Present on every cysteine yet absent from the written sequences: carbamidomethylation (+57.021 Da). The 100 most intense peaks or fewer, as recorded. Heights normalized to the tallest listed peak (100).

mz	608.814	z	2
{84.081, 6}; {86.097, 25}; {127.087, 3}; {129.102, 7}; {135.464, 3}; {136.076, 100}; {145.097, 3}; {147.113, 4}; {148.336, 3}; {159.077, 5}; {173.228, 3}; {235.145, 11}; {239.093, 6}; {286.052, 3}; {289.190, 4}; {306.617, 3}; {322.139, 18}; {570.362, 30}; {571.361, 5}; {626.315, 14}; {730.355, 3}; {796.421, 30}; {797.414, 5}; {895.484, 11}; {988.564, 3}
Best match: TGYVGISSYAAK
Estimated probability: 0.99
Modifications: none
Molecular formula: C55H85N13O18
Calculated monoisotopic mass: 1215.6136 Da
Matched intensity: 73%
Bonds covered: 6 of 11
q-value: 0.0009
Protein: Glycine cleavage system H protein (SMACR_07976, A0A8S8ZPK6)
Residues: 56-67
Organism: Sordaria macrospora
Residues whose order the peaks leave open: T1-G2, G5-I6, S7-Y9
Identified fragments: 84.081: immonium K-NH3 | 86.097: immonium L/I | 129.102: y(1)-H2O | 136.076: immonium Y | 147.113: y(1) | 159.077: b(2) | 289.190: y(3) | 322.139: b(3) | 626.315: y(6) | 796.421: y(8) | 895.484: y(9)

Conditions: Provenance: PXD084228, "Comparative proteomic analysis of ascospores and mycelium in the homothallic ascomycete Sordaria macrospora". Taxonomy: Sordaria macrospora. Sample conditions: genotype: wild type; medium: SWG medium. Digestion protease: trypsin. The measurements used Q Exactive HF as the mass spectrometer and HCD for fragmentation.